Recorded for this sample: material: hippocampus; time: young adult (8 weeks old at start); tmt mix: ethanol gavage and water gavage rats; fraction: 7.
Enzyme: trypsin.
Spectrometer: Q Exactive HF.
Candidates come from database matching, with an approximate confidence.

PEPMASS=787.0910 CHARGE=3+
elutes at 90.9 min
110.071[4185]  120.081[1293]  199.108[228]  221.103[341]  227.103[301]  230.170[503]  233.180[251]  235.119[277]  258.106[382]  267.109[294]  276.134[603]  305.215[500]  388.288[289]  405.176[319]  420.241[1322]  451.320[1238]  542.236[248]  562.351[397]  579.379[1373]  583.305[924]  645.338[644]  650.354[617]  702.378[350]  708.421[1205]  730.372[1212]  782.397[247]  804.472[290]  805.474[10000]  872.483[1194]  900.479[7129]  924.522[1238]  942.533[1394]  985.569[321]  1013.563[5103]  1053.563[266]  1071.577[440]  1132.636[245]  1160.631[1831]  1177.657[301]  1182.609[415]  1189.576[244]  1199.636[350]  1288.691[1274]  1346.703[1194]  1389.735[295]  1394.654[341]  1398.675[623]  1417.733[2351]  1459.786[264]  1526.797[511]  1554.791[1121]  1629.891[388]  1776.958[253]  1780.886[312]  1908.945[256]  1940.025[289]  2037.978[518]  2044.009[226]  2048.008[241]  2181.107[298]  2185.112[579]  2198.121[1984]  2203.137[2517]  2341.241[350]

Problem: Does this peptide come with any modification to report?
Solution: Yes, specifically a TMTpro tag on the N-terminus and a TMTpro tag on K14.

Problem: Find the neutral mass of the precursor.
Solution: 2358.251 Da, from (m/z − 1.00728) × 3.

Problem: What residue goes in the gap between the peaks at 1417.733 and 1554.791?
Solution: Difference 137.058, in line with histidine (H) (residue mass 137.059).

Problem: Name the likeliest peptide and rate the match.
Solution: [+304.2071]-DYFGLIFQEHPEQK[+304.2071]
Assignment confidence: almost certain, 99%

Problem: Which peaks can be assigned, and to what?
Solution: y1 451.320; y2 579.379; y3 708.421; y4 805.474; y5 942.533; y6 1071.577; y7 1199.636; y8 1346.703; y9 1459.786; y11 1629.891; y12 1776.958; y13 1940.025; b1 420.241; b2 583.305; b3 730.372; b5 900.479; b6 1013.563; b7 1160.631; b8 1288.691; b9 1417.733; b10 1554.791; b12 1780.886; b13 1908.945; y2-NH3 562.351; y5-H2O 924.522; y6-H2O 1053.563; y7-NH3 1182.609; a3 702.378; a5 872.483; a6 985.569; a7 1132.636; a9 1389.735; a10 1526.797; int PE-CO 199.108; int PE 227.103; int HP 235.119; int EH 267.109; int FQ 276.134; int FQE 405.176; int FQEH 542.236; imm. H 110.071; imm. F 120.081; cleaved tag 305.215